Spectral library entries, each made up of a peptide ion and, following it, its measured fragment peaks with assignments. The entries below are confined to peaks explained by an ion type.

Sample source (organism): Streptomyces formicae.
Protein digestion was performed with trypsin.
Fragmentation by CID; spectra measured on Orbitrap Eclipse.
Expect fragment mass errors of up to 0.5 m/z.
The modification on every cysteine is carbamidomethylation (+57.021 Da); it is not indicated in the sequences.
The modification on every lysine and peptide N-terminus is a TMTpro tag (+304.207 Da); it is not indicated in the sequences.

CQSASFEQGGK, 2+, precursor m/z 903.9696
451.3 / 177 (y1)
465.2 / 263 (b1)
508.3 / 194 (y2)
565.3 / 570 (y3 or a2)
593.3 / 233 (b2)
675.4 / 127 (y4-H2O)
676.4 / 255 (y4-NH3)
680.3 / 357 (b3)
693.5 / 550 (y4)
751.4 / 586 (b4)
822.5 / 576 (y5)
838.4 / 530 (b5)
894.9 / 493 (precursor-H2O^2)
967.5 / 162 (b6-H2O)
969.5 / 451 (y6)
985.5 / 298 (b6)
1056.6 / 778 (y7)
1057.5 / 129 (y7 13C)
1114.5 / 999 (b7)
1115.5 / 157 (b7 13C)
1127.6 / 362 (y8)
1214.6 / 557 (y9)
1242.6 / 755 (b8)
1243.5 / 126 (b8 13C)
1299.6 / 263 (b9)
1325.6 / 128 (y10-NH3)
1342.7 / 406 (y10)
1356.7 / 300 (b10)
Chance of being right: 99%